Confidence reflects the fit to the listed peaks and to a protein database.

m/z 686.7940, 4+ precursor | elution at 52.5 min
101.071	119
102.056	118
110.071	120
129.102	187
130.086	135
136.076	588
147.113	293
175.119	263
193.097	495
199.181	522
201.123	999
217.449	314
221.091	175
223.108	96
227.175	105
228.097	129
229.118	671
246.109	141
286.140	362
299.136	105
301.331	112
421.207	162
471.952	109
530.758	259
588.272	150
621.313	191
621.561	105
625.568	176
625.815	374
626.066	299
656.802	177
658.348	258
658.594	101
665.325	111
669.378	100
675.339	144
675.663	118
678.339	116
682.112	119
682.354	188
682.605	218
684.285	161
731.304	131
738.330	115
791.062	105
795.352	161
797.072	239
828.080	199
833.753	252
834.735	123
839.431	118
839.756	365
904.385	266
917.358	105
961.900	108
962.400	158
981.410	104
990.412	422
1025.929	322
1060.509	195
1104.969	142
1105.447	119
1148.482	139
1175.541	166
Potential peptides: {"VEGYSGTAGDSMNYHN(deam)GRSFSTYDK": "very high"}
Modifications: deamidation on N16
Elemental formula: C116H166N32O44S
Precursor mass error: +0.5 ppm
Bond coverage: 14 of 24
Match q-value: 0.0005
Protein: Tenascin (Tnc, Q80YX1)
Precursor neutral mass: 2743.147 Da
Order not shown by the fragments: V1-E2, G6-T7, S11-M12, G17-D24
Matched peaks:
  102.056 E immonium
  110.071 H immonium
  129.102 y1-H2O+
  130.086 y1-NH3+
  136.076 Y immonium
  147.113 y1+
  193.097 int GY-CO
  201.123 a2+
  221.091 int GY
  228.097 int SGT-H2O
  229.118 b2+
  246.109 int SGT
  286.140 b3+
  530.758 y9++
  588.272 y10++
  656.802 y11++
  684.285 y18+++
  738.330 y12++
  795.352 y13++
  904.385 y15++
  961.900 y16++
  962.400 y16++ M+1
  981.410 y17-H2O++
  990.412 y17++
  1025.929 y18++
  1060.509 y9+
  1104.969 y20++
  1148.482 y21++
  1175.541 y10+

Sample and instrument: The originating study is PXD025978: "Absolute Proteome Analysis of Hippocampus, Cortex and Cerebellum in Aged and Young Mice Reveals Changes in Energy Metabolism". Sampled organism(s): Mus musculus. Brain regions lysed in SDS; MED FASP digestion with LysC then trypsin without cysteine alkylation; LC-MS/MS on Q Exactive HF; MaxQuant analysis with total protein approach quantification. Sample conditions: strain: C57BL/10J; extract: SDS lysate, MED FASP LysC and trypsin digest. Protease used: trypsin. These are HCD spectra acquired on Q Exactive HF.